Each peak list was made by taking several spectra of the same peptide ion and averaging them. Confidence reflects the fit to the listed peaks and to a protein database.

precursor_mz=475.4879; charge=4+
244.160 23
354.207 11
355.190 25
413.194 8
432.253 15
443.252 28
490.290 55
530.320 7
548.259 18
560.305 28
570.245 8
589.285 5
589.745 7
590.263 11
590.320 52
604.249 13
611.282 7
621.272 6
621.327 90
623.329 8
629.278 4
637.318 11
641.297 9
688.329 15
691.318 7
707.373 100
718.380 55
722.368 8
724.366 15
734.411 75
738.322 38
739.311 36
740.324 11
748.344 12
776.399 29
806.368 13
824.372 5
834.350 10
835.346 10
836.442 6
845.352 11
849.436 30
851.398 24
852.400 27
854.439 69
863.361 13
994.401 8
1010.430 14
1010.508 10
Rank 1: LGTTQNHHSFWFAQPK
ID confidence: 90%
Elemental formula: C88H123N25O23
Monoisotopic mass: 1897.9224 Da
Cleavages seen: 5 of 15
Protein: Small ribosomal subunit protein uS3c (rps3, P06586)
Residues whose order the peaks leave open: L1-H8, S9-F10, A13-Q14, P15-K16
Labelled peaks:
590.320 → y5
776.399 → y6
443.252 → y4
355.190 → b4-H2O
244.160 → y2
354.207 → y3-H2O
1010.508 → y8
691.318 → y11-NH3 2+

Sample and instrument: Organism of origin: Zea mays. Acquired with CID fragmentation.